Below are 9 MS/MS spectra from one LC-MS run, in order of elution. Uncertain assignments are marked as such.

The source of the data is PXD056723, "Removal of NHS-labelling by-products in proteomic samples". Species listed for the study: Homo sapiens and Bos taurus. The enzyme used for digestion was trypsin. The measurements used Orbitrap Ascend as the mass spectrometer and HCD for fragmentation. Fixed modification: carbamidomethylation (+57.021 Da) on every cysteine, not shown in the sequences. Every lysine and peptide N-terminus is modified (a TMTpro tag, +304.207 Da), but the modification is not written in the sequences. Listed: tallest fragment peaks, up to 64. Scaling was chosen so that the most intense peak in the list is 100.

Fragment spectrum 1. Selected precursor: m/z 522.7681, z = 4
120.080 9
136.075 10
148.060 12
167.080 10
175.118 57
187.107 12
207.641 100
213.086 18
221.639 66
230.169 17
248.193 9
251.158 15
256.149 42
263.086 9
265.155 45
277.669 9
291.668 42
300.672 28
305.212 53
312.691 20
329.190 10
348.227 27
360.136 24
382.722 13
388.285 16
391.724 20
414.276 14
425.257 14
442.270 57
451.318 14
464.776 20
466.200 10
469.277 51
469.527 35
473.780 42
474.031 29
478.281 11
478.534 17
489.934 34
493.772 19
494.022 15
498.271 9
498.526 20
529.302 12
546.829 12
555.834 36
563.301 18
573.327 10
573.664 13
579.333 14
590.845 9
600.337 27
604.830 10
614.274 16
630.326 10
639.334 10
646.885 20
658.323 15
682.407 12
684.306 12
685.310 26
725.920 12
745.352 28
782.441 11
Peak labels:
175.12  y1
221.64  b1^2+
256.15  b2-18^2+
265.16  b2^2+
291.67  b3-18^2+
300.67  b3^2+
305.21  intact tag
391.72  b5-98^2+
414.28  a1
425.26  y3
442.27  b1
498.27  precursor-98^4+
498.53  precursor-98^4+ iso1
529.30  b2
555.83  y7-98^2+
600.34  b3
639.33  y8-98^2+
782.44  b5-98
Peptide candidates:
#1 HSAIS(ph)PKSS(ph)LHR: unlikely, 35%
#2 HSAIS(ph)PKS(ph)SLHR: unlikely, 20%

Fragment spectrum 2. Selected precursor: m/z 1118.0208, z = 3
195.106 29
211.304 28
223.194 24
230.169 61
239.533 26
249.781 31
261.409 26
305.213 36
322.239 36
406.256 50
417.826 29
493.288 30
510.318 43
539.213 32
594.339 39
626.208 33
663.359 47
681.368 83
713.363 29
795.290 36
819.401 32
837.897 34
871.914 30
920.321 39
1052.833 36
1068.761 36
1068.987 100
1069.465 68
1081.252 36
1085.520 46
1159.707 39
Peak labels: -
Peptide candidates: unassigned

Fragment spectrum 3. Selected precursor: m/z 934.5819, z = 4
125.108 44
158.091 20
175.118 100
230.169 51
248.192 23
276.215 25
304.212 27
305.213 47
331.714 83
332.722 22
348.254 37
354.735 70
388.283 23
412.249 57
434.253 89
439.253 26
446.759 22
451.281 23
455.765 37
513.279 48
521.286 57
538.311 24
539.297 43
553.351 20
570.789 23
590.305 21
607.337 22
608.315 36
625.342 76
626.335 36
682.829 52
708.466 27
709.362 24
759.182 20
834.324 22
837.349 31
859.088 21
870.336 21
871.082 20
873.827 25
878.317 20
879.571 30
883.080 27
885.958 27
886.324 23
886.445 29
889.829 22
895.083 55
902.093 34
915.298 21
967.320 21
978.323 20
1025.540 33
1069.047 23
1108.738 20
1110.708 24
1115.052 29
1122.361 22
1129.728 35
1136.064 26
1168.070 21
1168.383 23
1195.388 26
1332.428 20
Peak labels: -
Peptide candidates: unknown

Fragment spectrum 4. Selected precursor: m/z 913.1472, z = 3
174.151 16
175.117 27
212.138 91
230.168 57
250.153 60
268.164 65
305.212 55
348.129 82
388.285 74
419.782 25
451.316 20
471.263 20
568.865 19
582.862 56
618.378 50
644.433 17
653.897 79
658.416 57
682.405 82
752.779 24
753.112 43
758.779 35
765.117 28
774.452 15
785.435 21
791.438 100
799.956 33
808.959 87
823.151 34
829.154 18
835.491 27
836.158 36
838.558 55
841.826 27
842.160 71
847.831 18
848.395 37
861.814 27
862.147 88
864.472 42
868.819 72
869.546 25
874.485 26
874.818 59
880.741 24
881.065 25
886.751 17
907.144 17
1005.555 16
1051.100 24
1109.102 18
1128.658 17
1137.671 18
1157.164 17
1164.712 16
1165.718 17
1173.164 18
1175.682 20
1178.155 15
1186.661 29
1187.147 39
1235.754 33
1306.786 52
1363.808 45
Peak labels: -
Peptide candidates: no reliable match

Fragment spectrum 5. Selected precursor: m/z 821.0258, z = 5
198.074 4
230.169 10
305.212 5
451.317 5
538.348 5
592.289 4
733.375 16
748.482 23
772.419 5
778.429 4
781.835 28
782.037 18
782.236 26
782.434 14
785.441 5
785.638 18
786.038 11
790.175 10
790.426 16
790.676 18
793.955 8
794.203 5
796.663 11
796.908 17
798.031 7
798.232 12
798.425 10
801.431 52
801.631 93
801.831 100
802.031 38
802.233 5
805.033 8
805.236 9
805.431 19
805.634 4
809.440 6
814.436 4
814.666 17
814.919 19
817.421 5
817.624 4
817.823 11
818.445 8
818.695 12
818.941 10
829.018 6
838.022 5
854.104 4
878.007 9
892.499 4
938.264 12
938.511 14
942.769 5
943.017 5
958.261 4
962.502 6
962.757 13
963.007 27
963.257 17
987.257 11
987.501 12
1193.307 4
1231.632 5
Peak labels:
305.21  intact tag
451.32  y1
538.35  y2
592.29  b8^2+
733.38  b5-98
748.48  y4
801.43  precursor-98^5+
801.63  precursor-98^5+ iso1
801.83  precursor-98^5+ iso2
802.03  precursor-98^5+ iso3
817.42  precursor-18^5+
817.62  precursor-17^5+
817.82  precursor-17^5+ iso1
829.02  y10-98^2+
878.01  y10^2+
Peptide candidates:
#1 SQSGS(ph)PVRYQQETSVSQLPGRPKS(ph)PLSK: possible, 40%
#2 S(ph)QSGSPVRYQQETSVSQLPGRPKS(ph)PLSK: unlikely, 10%
#3 SQS(ph)GSPVRYQQETSVSQLPGRPKS(ph)PLSK: unlikely, 5%

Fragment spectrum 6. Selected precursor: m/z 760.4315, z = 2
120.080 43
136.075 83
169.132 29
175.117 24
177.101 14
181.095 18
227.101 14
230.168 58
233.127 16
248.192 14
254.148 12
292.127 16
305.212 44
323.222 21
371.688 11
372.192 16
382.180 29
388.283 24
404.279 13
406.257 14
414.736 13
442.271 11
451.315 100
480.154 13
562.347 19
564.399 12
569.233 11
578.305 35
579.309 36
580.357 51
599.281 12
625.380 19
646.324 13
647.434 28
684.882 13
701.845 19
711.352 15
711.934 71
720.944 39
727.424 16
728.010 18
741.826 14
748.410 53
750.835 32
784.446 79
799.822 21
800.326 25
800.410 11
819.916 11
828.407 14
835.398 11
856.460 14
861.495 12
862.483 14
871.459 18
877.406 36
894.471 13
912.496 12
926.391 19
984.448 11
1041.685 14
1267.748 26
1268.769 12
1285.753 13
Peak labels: -
Peptide candidates: not identified

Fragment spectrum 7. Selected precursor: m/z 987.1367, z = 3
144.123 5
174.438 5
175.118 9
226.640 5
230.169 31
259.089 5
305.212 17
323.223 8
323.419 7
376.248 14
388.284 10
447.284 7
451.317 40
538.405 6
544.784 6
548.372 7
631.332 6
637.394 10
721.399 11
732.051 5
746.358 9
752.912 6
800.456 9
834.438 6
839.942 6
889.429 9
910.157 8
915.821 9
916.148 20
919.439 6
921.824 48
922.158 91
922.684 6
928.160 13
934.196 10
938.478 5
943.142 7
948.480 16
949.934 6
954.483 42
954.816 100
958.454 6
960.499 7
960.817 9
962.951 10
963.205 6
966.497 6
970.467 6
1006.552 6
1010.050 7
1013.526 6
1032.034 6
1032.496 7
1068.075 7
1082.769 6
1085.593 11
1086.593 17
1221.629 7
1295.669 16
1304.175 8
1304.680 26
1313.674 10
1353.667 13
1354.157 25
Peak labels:
305.21  intact tag
376.25  b1
447.28  b2
451.32  y1
631.33  b4-98
637.39  y2
746.36  b5-98
800.46  y3
954.48  precursor-98^3+
954.82  precursor-98^3+ iso1
1085.59  y6
Peptide candidates:
#1 AAS(ph)DDGSLKSSS(ph)PTSYWK: unlikely, 35%
#2 AAS(ph)DDGS(ph)LKSSSPTSYWK: unlikely, 15%
#3 AAS(ph)DDGSLKSS(ph)SPTSYWK: unlikely, 10%
#4 AAS(ph)DDGSLKS(ph)SSPTSYWK: unlikely, 10%

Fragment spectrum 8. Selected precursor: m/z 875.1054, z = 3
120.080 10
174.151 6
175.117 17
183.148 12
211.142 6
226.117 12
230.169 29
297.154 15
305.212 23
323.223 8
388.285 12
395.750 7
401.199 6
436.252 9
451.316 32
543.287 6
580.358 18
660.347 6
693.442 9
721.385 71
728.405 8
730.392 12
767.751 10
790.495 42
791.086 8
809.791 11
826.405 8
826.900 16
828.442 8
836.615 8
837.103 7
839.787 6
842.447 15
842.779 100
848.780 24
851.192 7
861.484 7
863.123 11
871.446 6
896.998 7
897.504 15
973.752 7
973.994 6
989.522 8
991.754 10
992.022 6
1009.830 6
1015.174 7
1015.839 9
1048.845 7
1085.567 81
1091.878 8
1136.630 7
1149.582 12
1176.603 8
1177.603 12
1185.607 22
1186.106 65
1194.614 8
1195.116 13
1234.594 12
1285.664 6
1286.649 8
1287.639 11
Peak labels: -
Peptide candidates: no reliable match

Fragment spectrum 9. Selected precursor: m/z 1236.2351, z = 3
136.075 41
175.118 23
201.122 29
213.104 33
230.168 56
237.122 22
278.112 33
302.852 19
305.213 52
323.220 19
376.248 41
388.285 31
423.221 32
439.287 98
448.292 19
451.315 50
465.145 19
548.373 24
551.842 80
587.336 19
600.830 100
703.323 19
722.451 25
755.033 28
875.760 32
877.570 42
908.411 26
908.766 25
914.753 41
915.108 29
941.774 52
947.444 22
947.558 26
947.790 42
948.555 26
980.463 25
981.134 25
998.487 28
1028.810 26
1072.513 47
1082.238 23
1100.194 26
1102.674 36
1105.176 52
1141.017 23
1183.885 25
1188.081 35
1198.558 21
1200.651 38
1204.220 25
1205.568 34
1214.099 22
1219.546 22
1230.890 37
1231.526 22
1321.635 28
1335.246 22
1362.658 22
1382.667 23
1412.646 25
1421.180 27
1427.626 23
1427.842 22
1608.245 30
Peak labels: -
Peptide candidates: unidentified